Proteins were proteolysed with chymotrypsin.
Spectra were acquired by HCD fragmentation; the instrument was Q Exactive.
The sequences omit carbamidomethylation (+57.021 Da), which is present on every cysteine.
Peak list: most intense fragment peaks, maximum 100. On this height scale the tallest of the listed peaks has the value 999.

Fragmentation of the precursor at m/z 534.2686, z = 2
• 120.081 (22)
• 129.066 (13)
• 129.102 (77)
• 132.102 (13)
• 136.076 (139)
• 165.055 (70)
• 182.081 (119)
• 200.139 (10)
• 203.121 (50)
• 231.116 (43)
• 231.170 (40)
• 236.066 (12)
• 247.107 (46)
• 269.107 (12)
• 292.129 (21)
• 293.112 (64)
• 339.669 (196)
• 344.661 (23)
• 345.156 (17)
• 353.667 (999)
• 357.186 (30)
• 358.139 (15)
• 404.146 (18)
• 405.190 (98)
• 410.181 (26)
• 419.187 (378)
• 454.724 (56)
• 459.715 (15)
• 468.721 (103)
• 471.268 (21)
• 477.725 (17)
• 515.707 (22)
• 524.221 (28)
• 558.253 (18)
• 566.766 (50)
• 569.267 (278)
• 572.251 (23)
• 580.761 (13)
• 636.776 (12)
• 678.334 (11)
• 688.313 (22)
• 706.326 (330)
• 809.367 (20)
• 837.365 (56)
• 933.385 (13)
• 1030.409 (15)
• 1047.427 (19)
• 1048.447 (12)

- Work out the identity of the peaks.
    132.102 y1
  231.170 y2
  357.186 b3
  569.267 b5
  706.326 b6
  353.667 b6²⁺
  837.365 b7
  419.187 b7²⁺
  468.721 b8²⁺
  688.313 b6-H2O
  344.661 b6-H2O²⁺
  345.156 b6-NH3²⁺
  410.181 b7-H2O²⁺
  459.715 b8-H2O²⁺
  678.334 a6
  809.367 a7
  203.121 internal-MV-CO
  231.116 internal-MV
  269.107 internal-HM

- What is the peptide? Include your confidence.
  RAEPDHMVL 0.99